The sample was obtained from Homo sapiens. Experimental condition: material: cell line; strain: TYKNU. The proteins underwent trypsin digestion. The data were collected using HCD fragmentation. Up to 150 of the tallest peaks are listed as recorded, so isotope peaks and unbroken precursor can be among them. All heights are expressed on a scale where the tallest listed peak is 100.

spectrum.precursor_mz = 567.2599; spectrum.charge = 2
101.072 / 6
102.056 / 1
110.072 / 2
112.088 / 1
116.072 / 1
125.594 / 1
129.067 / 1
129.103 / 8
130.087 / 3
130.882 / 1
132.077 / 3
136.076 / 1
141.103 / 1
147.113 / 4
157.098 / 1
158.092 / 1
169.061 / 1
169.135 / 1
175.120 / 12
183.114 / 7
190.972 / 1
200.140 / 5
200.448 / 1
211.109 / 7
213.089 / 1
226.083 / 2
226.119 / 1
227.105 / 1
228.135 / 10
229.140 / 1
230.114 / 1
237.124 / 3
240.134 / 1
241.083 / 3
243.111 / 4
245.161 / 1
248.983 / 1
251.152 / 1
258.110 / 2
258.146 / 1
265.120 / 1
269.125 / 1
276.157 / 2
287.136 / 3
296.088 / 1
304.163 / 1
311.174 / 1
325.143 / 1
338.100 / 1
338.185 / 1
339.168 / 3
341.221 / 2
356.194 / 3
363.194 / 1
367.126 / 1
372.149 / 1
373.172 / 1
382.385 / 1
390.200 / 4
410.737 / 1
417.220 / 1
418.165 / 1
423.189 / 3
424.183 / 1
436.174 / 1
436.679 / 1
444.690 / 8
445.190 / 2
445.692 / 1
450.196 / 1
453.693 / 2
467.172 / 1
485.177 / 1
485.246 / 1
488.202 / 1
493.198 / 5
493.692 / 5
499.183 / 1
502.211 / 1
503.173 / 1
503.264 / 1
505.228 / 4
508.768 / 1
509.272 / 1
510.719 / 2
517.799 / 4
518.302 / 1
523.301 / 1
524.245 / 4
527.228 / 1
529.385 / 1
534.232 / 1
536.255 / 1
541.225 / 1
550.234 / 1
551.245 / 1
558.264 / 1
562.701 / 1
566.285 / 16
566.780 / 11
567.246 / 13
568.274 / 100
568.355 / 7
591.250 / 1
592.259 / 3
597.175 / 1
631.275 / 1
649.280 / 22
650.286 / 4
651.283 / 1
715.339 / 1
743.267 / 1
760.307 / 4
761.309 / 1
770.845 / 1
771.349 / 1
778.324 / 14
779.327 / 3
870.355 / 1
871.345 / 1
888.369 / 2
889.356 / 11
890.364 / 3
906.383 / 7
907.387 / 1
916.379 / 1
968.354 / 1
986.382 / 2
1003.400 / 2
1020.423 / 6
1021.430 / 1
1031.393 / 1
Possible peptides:
* LNQEGSDNEK (confidence 99%)
Mods: none | Chemical formula: C44H72N14O21 | Intensity explained: 42% | Bond coverage: 9 of 9 | Organism: Homo sapiens | Observed mass: 1132.505 Da | Residues whose order the peaks leave open: none
Ions assigned: y1+ at 147.11 | y2+ at 276.16 | y3+ at 390.20 | y4+ at 505.23 | y5+ at 592.26 | y6+ at 649.28 | y6++ at 325.14 | y7+ at 778.32 | y8+ at 906.38 | y8++ at 453.69 | y9+ at 1020.42 | y9++ at 510.72 | b2+ at 228.14 | b3+ at 356.19 | y1-H2O+ at 129.10 | y1-NH3+ at 130.09 | y2-H2O+ at 258.15 | y3-NH3+ at 373.17 | y4-NH3+ at 488.20 | y6-H2O+ at 631.28 | y7-H2O+ at 760.31 | y8-H2O+ at 888.37 | y8-NH3+ at 889.36 | y8-H2O++ at 444.69 | y9-NH3+ at 1003.40 | b2-NH3+ at 211.11 | b3-H2O+ at 338.19 | b3-NH3+ at 339.17 | b5-H2O+ at 524.25 | a2+ at 200.14 | int. QE-CO at 230.11 | int. NQ at 243.11 | int. QE at 258.11 | imm Q at 101.07 | imm E at 102.06 | b2+ isotope at 229.14 | y8-H2O++ isotope at 445.19 | y8-H2O++ 2nd isotope at 445.69 | y6+ isotope at 650.29 | y6+ 2nd isotope at 651.28 | y7-H2O+ isotope at 761.31 | y7+ isotope at 779.33 | y8-NH3+ isotope at 890.36 | y8+ isotope at 907.39 | y9+ isotope at 1021.43